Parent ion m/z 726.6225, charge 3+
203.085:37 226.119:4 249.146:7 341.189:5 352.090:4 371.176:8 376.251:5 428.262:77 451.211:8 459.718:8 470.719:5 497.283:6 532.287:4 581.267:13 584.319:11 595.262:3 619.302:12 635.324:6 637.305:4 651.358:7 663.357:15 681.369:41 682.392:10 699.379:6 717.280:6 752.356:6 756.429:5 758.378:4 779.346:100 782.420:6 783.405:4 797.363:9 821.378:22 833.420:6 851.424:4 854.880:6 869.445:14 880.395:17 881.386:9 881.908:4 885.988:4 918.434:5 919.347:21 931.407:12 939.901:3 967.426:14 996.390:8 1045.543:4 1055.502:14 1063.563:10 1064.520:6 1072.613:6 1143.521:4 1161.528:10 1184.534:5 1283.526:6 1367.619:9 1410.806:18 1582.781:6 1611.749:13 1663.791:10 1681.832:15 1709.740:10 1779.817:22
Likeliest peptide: AMVS[+79.9663]PFHS[+79.9663]PPSTPSS[+79.9663]PGVR
Conf.: good, 95%
PTMs: phosphorylation on S4, phosphorylation on S8 and phosphorylation on S15
Precursor mass error: +0.1 ppm
Bond coverage: 7 of 18
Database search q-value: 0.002
Protein match: CapZ-interacting protein (RCSD1, Q6JBY9)
Protein positions: 113-131
Observed mass: 2176.846 Da
Annotation:
203.085 37 b2
226.119 4 ?
249.146 7 y5-H3PO4++
341.189 5 y7-H3PO4++
352.090 4 internal PSS[+79.9663]
371.176 8 b4-H3PO4
376.251 5 ?
428.262 77 y4
451.211 8 ?
459.718 8 ?
470.719 5 ?
497.283 6 y5-H3PO4
532.287 4 y11-H3PO4++
581.267 13 y11++
584.319 11 y6-H3PO4
595.262 3 y5
619.302 12 ?
635.324 6 ?
637.305 4 ?
651.358 7 ?
663.357 15 ?
681.369 41 y7-H3PO4
682.392 10 ?
699.379 6 ?
717.280 6 ?
752.356 6 b7-H3PO4
756.429 5 ?
758.378 4 ?
779.346 100 y7
782.420 6 y8-H3PO4
783.405 4 ?
797.363 9 ?
821.378 22 ?
833.420 6 ?
851.424 4 ?
854.880 6 ?
869.445 14 y9-H3PO4
880.395 17 y8
881.386 9 ?
881.908 4 ?
885.988 4 ?
918.434 5 ?
919.347 21 b8-H3PO4
931.407 12 ?
939.901 3 ?
967.426 14 y9
996.390 8 ?
1045.543 4 ?
1055.502 14 ?
1063.563 10 y11-H3PO4
1064.520 6 ?
1072.613 6 ?
1143.521 4 y11-H2O
1161.528 10 y11
1184.534 5 ?
1283.526 6 ?
1367.619 9 y13-H3PO4
1410.806 18 ?
1582.781 6 ?
1611.749 13 y15-H3PO4
1663.791 10 ?
1681.832 15 ?
1709.740 10 ?
1779.817 22 ?

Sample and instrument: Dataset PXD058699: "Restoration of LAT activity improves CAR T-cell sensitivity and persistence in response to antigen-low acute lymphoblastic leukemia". The sample material stems from Homo sapiens. The proteins were cleaved with trypsin. Recorded on Q Exactive HF-X. These are deconvoluted peaks, so an ion of higher charge, the precursor included, can appear at its 1+ m/z.